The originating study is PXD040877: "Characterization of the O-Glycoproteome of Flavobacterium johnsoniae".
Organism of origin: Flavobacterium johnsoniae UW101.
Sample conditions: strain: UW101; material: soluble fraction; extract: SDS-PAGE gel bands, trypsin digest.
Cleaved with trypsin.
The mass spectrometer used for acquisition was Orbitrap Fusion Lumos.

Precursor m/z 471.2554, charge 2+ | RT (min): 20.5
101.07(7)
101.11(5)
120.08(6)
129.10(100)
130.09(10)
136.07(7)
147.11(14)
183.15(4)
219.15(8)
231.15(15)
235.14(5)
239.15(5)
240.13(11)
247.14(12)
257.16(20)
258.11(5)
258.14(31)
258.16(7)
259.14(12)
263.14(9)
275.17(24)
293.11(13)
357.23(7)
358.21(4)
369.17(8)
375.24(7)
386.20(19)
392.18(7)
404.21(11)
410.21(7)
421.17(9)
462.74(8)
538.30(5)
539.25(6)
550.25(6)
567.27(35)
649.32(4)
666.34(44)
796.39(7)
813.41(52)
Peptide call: KFVYEQK - almost certain
Modifications: none | Share of listed intensity explained: 93% | Cleavages seen: 6 of 6 | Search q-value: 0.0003 | From protein: Translation initiation factor IF-3 (Fjoh_0025, A5FP02) | Neutral mass: 940.496 Da
Fragment annotation:
101.07(7) imm. Q
101.11(5) a1
120.08(6) imm. F
129.10(100) y1-H2O
130.09(10) y1-NH3
136.07(7) imm. Y
147.11(14) y1
183.15(4) n/a
219.15(8) FV-CO internal
231.15(15) n/a
235.14(5) VY-CO internal
239.15(5) n/a
240.13(11) n/a
247.14(12) FV internal
257.16(20) y2-H2O
258.11(5) EQ internal
258.14(31) y2-NH3
258.16(7) b2-H2O
259.14(12) b2-NH3
263.14(9) VY internal
275.17(24) y2
293.11(13) YE internal
357.23(7) b3-H2O
358.21(4) b3-NH3
369.17(8) n/a
375.24(7) b3
386.20(19) y3-H2O
392.18(7) VYE internal
404.21(11) y3
410.21(7) FVY internal
421.17(9) YEQ internal
462.74(8) p-NH3++
538.30(5) b4
539.25(6) FVYE internal
550.25(6) y4-NH3
567.27(35) y4
649.32(4) y5-NH3
666.34(44) y5
796.39(7) y6-NH3
813.41(52) y6